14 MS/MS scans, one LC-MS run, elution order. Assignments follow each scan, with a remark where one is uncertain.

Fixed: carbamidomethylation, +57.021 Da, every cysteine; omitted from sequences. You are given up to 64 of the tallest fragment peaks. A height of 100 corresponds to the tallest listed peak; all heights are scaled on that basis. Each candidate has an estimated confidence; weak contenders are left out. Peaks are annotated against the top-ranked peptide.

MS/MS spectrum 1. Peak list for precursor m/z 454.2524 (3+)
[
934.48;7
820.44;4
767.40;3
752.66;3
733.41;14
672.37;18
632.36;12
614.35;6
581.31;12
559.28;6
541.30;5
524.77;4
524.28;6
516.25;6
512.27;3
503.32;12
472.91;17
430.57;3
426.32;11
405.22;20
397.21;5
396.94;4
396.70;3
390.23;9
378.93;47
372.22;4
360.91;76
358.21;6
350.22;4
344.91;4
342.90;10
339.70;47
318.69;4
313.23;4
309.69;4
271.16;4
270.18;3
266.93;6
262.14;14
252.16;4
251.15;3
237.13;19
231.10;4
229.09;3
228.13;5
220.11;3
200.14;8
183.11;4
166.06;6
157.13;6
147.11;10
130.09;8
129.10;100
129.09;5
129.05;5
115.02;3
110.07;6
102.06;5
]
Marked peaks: 147.11 (y1) | 262.14 (y2) | 390.23 (y3) | 503.32 (y4) | 252.16 (y4 2+) | 632.36 (y5) | 733.41 (y6) | 820.44 (y7) | 934.48 (y8) | 524.77 (y9 2+) | 581.31 (y10 2+) | 430.57 (y11 3+) | 200.14 (b2) | 313.23 (b3) | 541.30 (b5) | 271.16 (b5 2+) | 129.10 (y1-H2O) | 130.09 (y1-NH3) | 372.22 (y3-H2O) | 614.35 (y5-H2O) | 358.21 (y6-H2O 2+) | 516.25 (y9-NH3 2+) | 183.11 (b2-NH3) | 524.28 (b5-NH3) | 102.06 (imm. E)
Sequences that fit: {"AKLNNSTELKDK": "confident"}

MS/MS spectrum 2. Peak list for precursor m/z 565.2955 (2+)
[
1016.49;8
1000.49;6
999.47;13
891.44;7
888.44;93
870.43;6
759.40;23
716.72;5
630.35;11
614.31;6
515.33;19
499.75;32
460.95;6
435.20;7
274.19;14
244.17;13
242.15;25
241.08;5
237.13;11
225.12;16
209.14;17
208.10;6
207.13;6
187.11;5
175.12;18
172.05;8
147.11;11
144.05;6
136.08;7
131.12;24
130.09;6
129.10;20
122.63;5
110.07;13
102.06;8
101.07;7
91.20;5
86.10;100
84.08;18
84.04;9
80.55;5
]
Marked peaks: 175.12 (y1) | 274.19 (y2) | 515.33 (y4) | 630.35 (y5) | 759.40 (y6) | 888.44 (y7) | 1016.49 (y8) | 242.15 (b2) | 870.43 (y7-H2O) | 999.47 (y8-NH3) | 499.75 (y8-H2O 2+) | 225.12 (b2-NH3) | 84.04 (imm. E-H2O) | 86.10 (imm. L/I) | 101.07 (imm. Q) | 102.06 (imm. E)
Sequences that fit: {"IQEEDQIVR": "confident"}

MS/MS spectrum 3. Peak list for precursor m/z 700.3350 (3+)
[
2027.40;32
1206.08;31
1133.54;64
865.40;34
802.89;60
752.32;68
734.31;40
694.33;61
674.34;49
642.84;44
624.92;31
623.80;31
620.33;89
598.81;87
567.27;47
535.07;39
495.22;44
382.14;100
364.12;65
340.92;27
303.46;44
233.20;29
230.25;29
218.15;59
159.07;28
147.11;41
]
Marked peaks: 147.11 (y1) | 218.15 (y2) | 1133.54 (y10) | 567.27 (y10 2+) | 674.34 (y12 2+) | 802.89 (y15 2+) | 382.14 (b3) | 495.22 (b4) | 752.32 (b7) | 865.40 (b8) | 364.12 (b3-H2O) | 734.31 (b7-H2O) | 694.33 (p-H2O 3+) | 159.07 (int. SA)
Sequences that fit: {"EDHIAGEITSAEQKNEEAK": "probable"}

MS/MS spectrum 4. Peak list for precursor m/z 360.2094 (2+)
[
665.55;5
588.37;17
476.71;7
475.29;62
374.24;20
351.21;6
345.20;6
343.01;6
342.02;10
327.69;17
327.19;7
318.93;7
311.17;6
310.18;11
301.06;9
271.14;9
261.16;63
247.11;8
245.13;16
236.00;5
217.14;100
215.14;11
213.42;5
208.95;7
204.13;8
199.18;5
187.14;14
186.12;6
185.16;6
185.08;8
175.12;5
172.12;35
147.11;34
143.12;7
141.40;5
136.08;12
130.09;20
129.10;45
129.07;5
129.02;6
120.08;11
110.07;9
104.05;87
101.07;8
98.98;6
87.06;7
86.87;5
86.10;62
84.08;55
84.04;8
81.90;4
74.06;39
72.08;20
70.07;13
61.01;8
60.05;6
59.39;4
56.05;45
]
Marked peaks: 147.11 (y1) | 204.13 (y2) | 261.16 (y3) | 374.24 (y4) | 475.29 (y5) | 588.37 (y6) | 245.13 (b2) | 129.10 (y1-H2O) | 130.09 (y1-NH3) | 186.12 (y2-H2O) | 217.14 (a2) | 187.14 (int. LT-CO) | 215.14 (int. LT) | 74.06 (imm. T) | 84.08 (imm. K-NH3) | 86.10 (imm. L/I) | 104.05 (imm. M)
Sequences that fit: {"MLTIGGK": "confident"}

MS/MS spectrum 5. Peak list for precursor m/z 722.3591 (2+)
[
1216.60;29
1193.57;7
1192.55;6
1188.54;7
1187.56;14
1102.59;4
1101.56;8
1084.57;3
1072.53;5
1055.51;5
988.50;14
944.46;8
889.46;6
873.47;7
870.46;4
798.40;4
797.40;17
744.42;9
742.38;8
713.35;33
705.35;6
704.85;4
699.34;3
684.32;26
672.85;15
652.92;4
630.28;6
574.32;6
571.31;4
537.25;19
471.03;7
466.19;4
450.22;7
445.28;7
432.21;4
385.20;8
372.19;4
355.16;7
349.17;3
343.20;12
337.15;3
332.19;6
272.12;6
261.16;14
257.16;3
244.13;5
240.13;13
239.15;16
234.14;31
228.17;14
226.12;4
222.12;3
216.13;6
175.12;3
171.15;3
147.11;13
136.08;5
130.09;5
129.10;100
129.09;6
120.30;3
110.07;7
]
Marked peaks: 147.11 (y1) | 234.14 (y2) | 349.17 (y3) | 450.22 (y4) | 537.25 (y5) | 684.32 (y6) | 797.40 (y7) | 944.46 (y8) | 1072.53 (y9) | 1187.56 (y10) | 257.16 (b2) | 372.19 (b3) | 129.10 (y1-H2O) | 130.09 (y1-NH3) | 216.13 (y2-H2O) | 1055.51 (y9-NH3) | 239.15 (b2-H2O) | 240.13 (b2-NH3) | 355.16 (b3-NH3) | 742.38 (b6-H2O) | 889.46 (b7-H2O) | 1192.55 (b10-H2O) | 713.35 (p-H2O 2+) | 244.13 (int. KD)
Sequences that fit: {"QKDQFIFSTDSK": "confident"}
Looks chimeric with: VKDIDEGIELANK, 2+, precursor 722.39. Ions: 228.17 (b2) | 261.16 (y2) | 332.19 (y3) | 343.20 (b3) | 445.28 (y4) | 571.31 (b5) | 574.32 (y5) | 744.42 (y7) | 873.47 (y8) | 1216.60 (y11)

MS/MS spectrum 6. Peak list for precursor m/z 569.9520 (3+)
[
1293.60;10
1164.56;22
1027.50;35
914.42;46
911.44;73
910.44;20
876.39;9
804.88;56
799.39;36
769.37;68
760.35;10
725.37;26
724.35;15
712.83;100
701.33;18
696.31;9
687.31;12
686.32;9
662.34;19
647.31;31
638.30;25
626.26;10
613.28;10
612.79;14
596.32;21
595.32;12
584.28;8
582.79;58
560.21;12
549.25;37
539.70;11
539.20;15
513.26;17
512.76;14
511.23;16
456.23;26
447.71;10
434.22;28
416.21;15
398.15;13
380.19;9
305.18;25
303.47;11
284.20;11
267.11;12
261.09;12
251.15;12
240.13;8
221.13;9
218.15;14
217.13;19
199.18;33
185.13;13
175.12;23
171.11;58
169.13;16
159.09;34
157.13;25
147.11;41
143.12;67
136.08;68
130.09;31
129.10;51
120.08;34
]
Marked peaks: 147.11 (y1) | 218.15 (y2) | 305.18 (y3) | 434.22 (y4) | 549.25 (y5) | 662.34 (y6) | 799.39 (y7) | 914.42 (y8) | 1027.50 (y9) | 1164.56 (y10) | 582.79 (y10 2+) | 1293.60 (y11) | 647.31 (y11 2+) | 712.83 (y12 2+) | 769.37 (y13 2+) | 804.88 (y14 2+) | 171.11 (b2) | 284.20 (b3) | 129.10 (y1-H2O) | 130.09 (y1-NH3) | 416.21 (y4-H2O) | 638.30 (y11-H2O 2+) | 760.35 (y13-H2O 2+) | 143.12 (a2) | 157.13 (int. AI-CO) | 185.13 (int. AI) | 251.15 (int. HL) | 261.09 (int. ME) | 267.11 (int. EH) | 380.19 (int. EHL) | 398.15 (int. MEH) | 511.23 (int. IMEH)
Sequences that fit: {"VAIMEHLDHIDESAK": "confident"}

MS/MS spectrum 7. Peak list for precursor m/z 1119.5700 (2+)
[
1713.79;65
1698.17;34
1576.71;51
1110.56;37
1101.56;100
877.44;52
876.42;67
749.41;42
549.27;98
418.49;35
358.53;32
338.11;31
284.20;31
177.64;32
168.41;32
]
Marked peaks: 876.42 (y7) | 1576.71 (y14) | 1713.79 (y15) | 284.20 (b3) | 1110.56 (p-H2O 2+)
Sequences that fit: {"GLLIQHGNAIETDWKNESGR": "possible"}

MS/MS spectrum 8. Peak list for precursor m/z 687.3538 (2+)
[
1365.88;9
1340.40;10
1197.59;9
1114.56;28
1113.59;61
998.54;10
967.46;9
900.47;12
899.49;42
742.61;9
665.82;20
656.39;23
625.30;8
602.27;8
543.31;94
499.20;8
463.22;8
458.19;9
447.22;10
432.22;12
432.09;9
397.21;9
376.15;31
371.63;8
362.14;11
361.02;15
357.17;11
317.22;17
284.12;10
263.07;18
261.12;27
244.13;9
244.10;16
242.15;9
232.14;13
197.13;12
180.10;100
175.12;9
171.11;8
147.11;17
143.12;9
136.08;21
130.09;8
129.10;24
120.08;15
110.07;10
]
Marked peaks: 147.11 (y1) | 317.22 (y3) | 543.31 (y5) | 656.39 (y6) | 899.49 (y8) | 998.54 (y9) | 1113.59 (y10) | 261.12 (b2) | 376.15 (b3) | 129.10 (y1-H2O) | 130.09 (y1-NH3) | 197.13 (b2-CH4SO) | 284.12 (int. PEG) | 357.17 (int. NEL) | 362.14 (int. M[Oxidation]DV) | 397.21 (int. LPEG) | 458.19 (int. DVNE)
Sequences that fit: {"IM[Oxidation]DVNELPEGIK": "confident"}

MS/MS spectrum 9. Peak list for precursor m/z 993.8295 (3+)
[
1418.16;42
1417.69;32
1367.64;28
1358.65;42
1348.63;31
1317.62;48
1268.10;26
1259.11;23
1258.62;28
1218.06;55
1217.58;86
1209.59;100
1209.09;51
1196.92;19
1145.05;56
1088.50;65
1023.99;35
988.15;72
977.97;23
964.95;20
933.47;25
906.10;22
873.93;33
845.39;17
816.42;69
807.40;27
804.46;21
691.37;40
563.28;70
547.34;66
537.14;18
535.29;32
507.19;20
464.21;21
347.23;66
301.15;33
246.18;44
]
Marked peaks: 246.18 (y2) | 347.23 (y3) | 547.34 (y5) | 816.42 (y14 2+) | 873.93 (y15 2+) | 1023.99 (y18 2+) | 1088.50 (y19 2+) | 1145.05 (y20 2+) | 1209.09 (y21 2+) | 1258.62 (y22 2+) | 301.15 (b3) | 464.21 (b4) | 563.28 (b5) | 691.37 (b6) | 804.46 (b7) | 1348.63 (b12) | 1367.64 (b24 2+) | 807.40 (y14-H2O 2+) | 1417.69 (y25-NH3 2+) | 1358.65 (b24-H2O 2+) | 535.29 (a5) | 988.15 (p-NH3 3+) | 1209.59 (y21 2+ iso1)
Sequences that fit: {"KGDYVKLEANDDYYGGRPYLDTVTVK": "probable"}

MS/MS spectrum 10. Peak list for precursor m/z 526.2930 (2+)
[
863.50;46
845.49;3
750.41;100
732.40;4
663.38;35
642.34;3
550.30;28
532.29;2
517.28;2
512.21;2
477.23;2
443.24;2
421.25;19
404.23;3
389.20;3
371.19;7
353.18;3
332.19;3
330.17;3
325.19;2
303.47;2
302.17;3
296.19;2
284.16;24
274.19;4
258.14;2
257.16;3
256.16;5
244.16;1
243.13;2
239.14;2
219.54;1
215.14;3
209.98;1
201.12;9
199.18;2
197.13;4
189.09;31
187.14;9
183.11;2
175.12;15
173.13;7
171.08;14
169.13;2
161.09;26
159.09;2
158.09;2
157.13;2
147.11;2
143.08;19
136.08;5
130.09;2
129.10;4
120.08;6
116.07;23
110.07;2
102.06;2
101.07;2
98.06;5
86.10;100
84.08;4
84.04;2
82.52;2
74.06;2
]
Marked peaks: 175.12 (y1) | 274.19 (y2) | 421.25 (y3) | 550.30 (y4) | 663.38 (y5) | 332.19 (y5 2+) | 750.41 (y6) | 863.50 (y7) | 189.09 (b2) | 302.17 (b3) | 389.20 (b4) | 158.09 (y1-NH3) | 257.16 (y2-NH3) | 404.23 (y3-NH3) | 532.29 (y4-H2O) | 732.40 (y6-H2O) | 845.49 (y7-H2O) | 171.08 (b2-H2O) | 284.16 (b3-H2O) | 371.19 (b4-H2O) | 161.09 (a2) | 517.28 (p-H2O 2+) | 173.13 (int. LS-CO) | 183.11 (int. LS-H2O) | 187.14 (int. TL-CO) | 197.13 (int. TL-H2O) | 201.12 (int. LS) | 215.14 (int. TL) | 243.13 (int. LE) | 330.17 (int. SLE) | 477.23 (int. SLEF) | 74.06 (imm. T) | 84.04 (imm. E-H2O) | 86.10 (imm. L/I) | 102.06 (imm. E) | 120.08 (imm. F)
Sequences that fit: {"STLSLEFVR": "confident"}

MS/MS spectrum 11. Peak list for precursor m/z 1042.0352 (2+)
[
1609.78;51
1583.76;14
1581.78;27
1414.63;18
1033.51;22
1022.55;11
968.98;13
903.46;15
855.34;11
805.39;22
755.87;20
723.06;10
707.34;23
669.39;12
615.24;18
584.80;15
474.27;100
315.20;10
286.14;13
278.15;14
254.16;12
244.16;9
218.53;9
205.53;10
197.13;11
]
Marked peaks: 278.15 (y2) | 474.27 (y4) | 254.16 (b2) | 584.80 (b10 2+) | 707.34 (b12 2+) | 755.87 (b13 2+) | 1609.78 (b14) | 805.39 (b14 2+) | 903.46 (b16 2+) | 968.98 (b17 2+) | 1033.51 (p-NH3 2+) | 197.13 (int. PV)
Sequences that fit: {"RPESIIGMHFMNPVPVMK": "probable"}

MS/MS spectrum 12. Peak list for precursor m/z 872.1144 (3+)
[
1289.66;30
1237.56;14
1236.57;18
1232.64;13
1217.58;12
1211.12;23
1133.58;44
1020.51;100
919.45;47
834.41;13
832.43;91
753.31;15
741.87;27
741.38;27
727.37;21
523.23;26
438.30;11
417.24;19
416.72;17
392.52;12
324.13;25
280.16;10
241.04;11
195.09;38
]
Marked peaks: 832.43 (y7) | 416.72 (y7 2+) | 919.45 (y8) | 1020.51 (y9) | 1133.58 (y10) | 1232.64 (y11) | 1289.66 (y12) | 195.09 (b2) | 324.13 (b3) | 523.23 (b5) | 753.31 (b7) | 741.38 (b14 2+)
Sequences that fit: {"GHEAQTEKPSLFGVITSPGVQFER": "probable"}

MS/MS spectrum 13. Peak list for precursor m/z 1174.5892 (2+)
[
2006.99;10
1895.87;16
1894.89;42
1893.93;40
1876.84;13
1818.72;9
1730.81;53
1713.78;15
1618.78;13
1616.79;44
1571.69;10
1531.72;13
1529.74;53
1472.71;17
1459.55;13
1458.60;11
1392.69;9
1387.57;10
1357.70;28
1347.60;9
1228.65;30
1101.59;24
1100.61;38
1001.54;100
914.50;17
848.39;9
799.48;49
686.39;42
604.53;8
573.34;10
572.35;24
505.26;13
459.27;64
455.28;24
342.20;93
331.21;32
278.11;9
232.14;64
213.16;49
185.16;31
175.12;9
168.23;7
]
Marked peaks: 175.12 (y1) | 232.14 (y2) | 331.21 (y3) | 459.27 (y4) | 572.35 (y5) | 686.39 (y6) | 799.48 (y7) | 914.50 (y8) | 1001.54 (y9) | 1100.61 (y10) | 1228.65 (y11) | 1357.70 (y12) | 1472.71 (y13) | 1529.74 (y14) | 1616.79 (y15) | 1730.81 (y16) | 2006.99 (y18) | 213.16 (b2) | 342.20 (b3) | 455.28 (b4) | 1713.78 (y16-NH3) | 1876.84 (y17-NH3) | 1531.72 (b14-H2O) | 185.16 (a2) | 278.11 (int. YN) | 505.26 (int. VEIY)
Sequences that fit: {"LVEIYNSGDEQVSDLNIQVGR": "confident"}

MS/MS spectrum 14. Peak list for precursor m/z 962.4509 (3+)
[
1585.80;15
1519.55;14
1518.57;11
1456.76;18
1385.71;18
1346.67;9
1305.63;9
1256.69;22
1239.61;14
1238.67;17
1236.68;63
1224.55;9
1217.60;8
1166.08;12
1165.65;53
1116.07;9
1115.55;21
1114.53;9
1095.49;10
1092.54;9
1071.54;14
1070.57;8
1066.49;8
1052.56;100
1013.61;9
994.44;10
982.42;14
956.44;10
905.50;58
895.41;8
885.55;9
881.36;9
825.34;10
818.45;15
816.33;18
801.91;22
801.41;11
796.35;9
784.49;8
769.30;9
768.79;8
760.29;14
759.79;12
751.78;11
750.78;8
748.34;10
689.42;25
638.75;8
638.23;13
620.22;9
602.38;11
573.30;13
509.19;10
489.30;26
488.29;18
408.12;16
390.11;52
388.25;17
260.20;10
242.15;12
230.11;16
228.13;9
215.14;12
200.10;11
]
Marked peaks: 260.20 (y2) | 388.25 (y4) | 489.30 (y5) | 602.38 (y6) | 689.42 (y7) | 818.45 (y8) | 905.50 (y9) | 1052.56 (y10) | 1165.65 (y11) | 1236.68 (y12) | 1115.55 (y21 2+) | 1166.08 (y22 2+) | 1239.61 (y23 2+) | 408.12 (b3) | 768.79 (b13 2+) | 825.34 (b14 2+) | 390.11 (b3-H2O) | 638.23 (b5-H2O) | 1518.57 (b13-H2O) | 1519.55 (b13-NH3) | 759.79 (b13-H2O 2+) | 760.29 (b13-NH3 2+) | 816.33 (b14-H2O 2+) | 982.42 (b17-NH3 2+) | 956.44 (p-H2O 3+) | 215.14 (int. LT) | 228.13 (int. NI) | 230.11 (int. TGA) | 242.15 (int. GAI) | 769.30 (b13 2+ iso1)
Sequences that fit: {"EMM[Oxidation]FTSNQGHDQNIAIFSESLTGAIK": "probable", "EM[Oxidation]MFTSNQGHDQNIAIFSESLTGAIK": "unlikely"}

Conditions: The sample was obtained from Bacillus atrophaeus ATCC 9372. Sample details: strain: ATCC 9372; material: spores; extract: SDS-PAGE single band, trypsin digest. The proteins had been digested by trypsin. The experiment used Q Exactive HF as its mass spectrometer.